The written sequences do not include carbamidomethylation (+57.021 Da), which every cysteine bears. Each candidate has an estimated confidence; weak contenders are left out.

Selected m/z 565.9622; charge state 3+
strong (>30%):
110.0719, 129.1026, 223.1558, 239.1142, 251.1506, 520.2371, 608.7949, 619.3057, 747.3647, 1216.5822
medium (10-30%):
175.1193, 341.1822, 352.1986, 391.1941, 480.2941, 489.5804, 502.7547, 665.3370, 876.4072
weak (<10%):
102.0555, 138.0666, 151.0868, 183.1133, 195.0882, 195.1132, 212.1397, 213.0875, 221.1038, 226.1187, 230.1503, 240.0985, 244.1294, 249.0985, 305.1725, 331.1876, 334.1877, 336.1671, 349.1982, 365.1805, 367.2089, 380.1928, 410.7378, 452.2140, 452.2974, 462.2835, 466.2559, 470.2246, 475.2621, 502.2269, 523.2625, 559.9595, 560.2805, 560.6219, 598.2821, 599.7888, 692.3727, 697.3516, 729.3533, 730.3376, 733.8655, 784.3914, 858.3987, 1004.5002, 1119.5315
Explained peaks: y1 +R = 175.1193, y3 +SE = 391.1941, y4 +E = 520.2371, y5 +V = 619.3057, y6 +Q = 747.3647, y7 +E = 876.4072, y8 +K = 1004.5002, y8++ = 502.7547, y9 +D = 1119.5315, y10 +P = 1216.5822, y10++ = 608.7949, y11++ +L = 665.3370, y12++ +H = 733.8655, y12+++ = 489.5804, y13++ +T = 784.3914, y13+++ = 523.2625, b2 +KT = 230.1503, b3 +H = 367.2089, b4 +L = 480.2941, b6 +PD = 692.3727, b7++ +K = 410.7378, b8++ +E = 475.2621, y4-H2O = 502.2269, y6-H2O = 729.3533, y6-NH3 = 730.3376, y6-H2O++ = 365.1805, y7-H2O = 858.3987, y10-H2O++ = 599.7888, b2-H2O = 212.1397, b3-H2O = 349.1982, b4-H2O = 462.2835, b8-H2O++ = 466.2559, a4 = 452.2974, precursor-H2O+++ = 559.9595, precursor-NH3+++ = 560.2805, int PD = 213.0875, int TH-H2O = 221.1038, int HL-CO = 223.1558, int TH = 239.1142, int DK = 244.1294, int HL = 251.1506, int THL-H2O = 334.1877, int PDK = 341.1822, int THL = 352.1986, int PDKE = 470.2246, int PDKEQ = 598.2821, int PDKEQV = 697.3516, immonium E = 102.0555, immonium H = 110.0719
Putative IDs:
  KTHLPDKEQVESER (confidence 99%)
Mods: none; Elemental formula: C71H118N22O26; Error: +3.5 ppm; Bond coverage: 12 of 13; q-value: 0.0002; Precursor neutral mass: 1694.865 Da; Residues whose order the peaks leave open: S12-E13

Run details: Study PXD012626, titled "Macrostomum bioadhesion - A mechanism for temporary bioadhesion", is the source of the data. Species of origin: Macrostomum lignano. The sample: strain: DV1; material: tail tissue; extract: deglycosylated. The protease used was Lys-N. Measured on Q Exactive (HCD).